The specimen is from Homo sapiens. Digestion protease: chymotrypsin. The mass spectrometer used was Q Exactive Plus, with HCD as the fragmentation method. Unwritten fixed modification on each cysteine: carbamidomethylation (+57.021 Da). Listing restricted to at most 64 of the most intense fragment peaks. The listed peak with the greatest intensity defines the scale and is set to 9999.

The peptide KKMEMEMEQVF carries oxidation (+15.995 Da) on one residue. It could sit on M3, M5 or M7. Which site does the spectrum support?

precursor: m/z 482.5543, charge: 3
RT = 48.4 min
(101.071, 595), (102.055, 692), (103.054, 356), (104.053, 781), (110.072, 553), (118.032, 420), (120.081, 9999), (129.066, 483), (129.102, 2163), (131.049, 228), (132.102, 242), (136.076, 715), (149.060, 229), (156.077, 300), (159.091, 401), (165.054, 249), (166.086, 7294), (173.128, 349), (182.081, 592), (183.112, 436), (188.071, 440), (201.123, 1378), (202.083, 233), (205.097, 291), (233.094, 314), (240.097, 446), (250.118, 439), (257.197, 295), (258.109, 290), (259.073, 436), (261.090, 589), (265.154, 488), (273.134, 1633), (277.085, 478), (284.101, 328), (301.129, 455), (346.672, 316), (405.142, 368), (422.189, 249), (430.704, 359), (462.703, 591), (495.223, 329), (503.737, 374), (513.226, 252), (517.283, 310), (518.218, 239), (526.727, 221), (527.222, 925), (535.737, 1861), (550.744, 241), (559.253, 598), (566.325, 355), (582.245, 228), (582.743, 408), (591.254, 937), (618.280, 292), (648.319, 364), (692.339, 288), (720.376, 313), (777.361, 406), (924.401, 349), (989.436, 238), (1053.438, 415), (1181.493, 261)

Localization to M7 is in line with b5 at 648.319 and b6 at 777.361; localization to M5 is not. On the basis of b4 at 517.283, b5 at 648.319 and b6 at 777.361, the site that fits is M7, not M3. M7 is the modified position, so the peptide reads KKMEMEM[+15.9949]EQVF.

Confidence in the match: secure
Matched peaks:
immonium F	120.081
y1	166.086
b2²⁺	129.102
b9²⁺	591.254
b8²⁺	527.222
immonium M	104.053
immonium E	102.055
immonium Q	101.071
b7²⁺	462.703
internal ME	261.090
y2	265.154
internal EM[+15.9949]	277.085
internal EQ-H2O	240.097
internal EM[+15.9949]-H2O	259.073
b8	1053.438
b9-NH3²⁺	582.743
b6	777.361
internal M[+15.9949]EQ	405.142
b5	648.319
b7	924.401
internal ME-CO	233.094
b4	517.283
b2	257.197
internal EQ	258.109
b9	1181.493
b8-H2O²⁺	518.218
b8-CH4SO	989.436
b9-H2O²⁺	582.245